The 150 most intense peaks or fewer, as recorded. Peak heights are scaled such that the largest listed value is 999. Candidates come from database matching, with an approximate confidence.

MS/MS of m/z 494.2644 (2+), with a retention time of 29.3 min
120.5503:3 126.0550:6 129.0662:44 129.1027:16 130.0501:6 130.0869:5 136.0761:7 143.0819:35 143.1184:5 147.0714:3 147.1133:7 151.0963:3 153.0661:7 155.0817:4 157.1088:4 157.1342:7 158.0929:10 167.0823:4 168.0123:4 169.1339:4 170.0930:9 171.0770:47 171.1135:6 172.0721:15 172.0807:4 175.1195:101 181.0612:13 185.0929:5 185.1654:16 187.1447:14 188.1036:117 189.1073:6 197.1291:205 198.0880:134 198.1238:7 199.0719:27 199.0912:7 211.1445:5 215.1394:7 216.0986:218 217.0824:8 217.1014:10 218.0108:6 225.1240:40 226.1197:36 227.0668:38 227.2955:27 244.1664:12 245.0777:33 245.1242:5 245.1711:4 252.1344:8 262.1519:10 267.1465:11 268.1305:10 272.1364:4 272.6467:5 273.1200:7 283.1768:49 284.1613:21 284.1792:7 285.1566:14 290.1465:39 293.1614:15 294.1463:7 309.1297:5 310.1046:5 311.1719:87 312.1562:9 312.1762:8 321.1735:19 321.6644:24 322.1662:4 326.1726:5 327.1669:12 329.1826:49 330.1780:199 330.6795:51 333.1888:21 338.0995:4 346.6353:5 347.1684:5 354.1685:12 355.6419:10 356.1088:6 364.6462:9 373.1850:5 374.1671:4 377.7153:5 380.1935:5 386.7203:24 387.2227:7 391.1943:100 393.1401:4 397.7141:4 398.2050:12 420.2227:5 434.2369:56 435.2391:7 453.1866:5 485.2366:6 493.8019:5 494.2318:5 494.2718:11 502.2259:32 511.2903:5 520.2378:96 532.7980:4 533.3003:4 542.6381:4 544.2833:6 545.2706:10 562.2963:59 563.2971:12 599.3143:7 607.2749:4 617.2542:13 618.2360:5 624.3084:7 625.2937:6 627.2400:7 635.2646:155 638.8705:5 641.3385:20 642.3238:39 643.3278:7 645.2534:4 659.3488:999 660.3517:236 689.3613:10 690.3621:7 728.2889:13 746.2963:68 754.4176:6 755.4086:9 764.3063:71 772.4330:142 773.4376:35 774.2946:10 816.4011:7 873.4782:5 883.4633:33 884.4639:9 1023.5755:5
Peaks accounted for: 175.1195 [y1 +R], 262.1519 [y2 +S], 333.1888 [y3 +A], 434.2369 [y4 +T], 562.2963 [y5 +Q], 659.3488 [y6 +P], 330.1780 [y6^2+], 772.4330 [y7 +L], 386.7203 [y7^2+], 873.4782 [y8 +T], 216.0986 [b2 +NT], 329.1826 [b3 +L], 157.1088 [y1-18], 158.0929 [y1-17], 245.1242 [y2-17], 544.2833 [y5-18], 545.2706 [y5-17], 272.6467 [y5-18^2+], 641.3385 [y6-18], 642.3238 [y6-17], 321.1735 [y6-18^2+], 321.6644 [y6-17^2+], 754.4176 [y7-18], 755.4086 [y7-17], 377.7153 [y7-18^2+], 198.0880 [b2-18], 199.0719 [b2-17], 311.1719 [b3-18], 312.1562 [b3-17], 188.1036 [a2], 187.1447 [internal TL-28], 197.1291 [internal TL-18], 198.1238 [internal PQ-28], 211.1445 [internal LP], 215.1394 [internal TL], 226.1197 [internal PQ], 327.1669 [internal PQT], 398.2050 [internal PQTA], 485.2366 [internal PQTAS], 189.1073 [a2 isotope], 199.0912 [b2-18 isotope], 217.1014 [b2 isotope], 312.1762 [b3-18 isotope], 322.1662 [y6-17^2+ isotope], 330.6795 [y6^2+ isotope], 387.2227 [y7^2+ isotope], 435.2391 [y4 isotope], 563.2971 [y5 isotope], 643.3278 [y6-17 isotope], 660.3517 [y6 isotope], 773.4376 [y7 isotope]
Call: NTLPQTASR
Confidence: 99%
Monoisotopic mass: 986.5145 Da | Precursor error: -0.3 ppm | Share of listed intensity explained: 68% | Cleavages seen: 8 of 8 | Observed mass: 986.514 Da | Cleavage: one end was not made by the enzyme | Residues whose order the peaks leave open: none

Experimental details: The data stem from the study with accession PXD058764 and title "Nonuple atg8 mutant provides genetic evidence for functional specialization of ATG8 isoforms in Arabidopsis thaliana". Derived from Arabidopsis thaliana. The sample: strain: Col-0; material: seedlings, 7-day-old; extract: streptavidin pull-down of biotinylated proteins, on-bead trypsin digest. Cleaved with trypsin. Mass spectrometer Orbitrap Exploris 480, fragmentation HCD.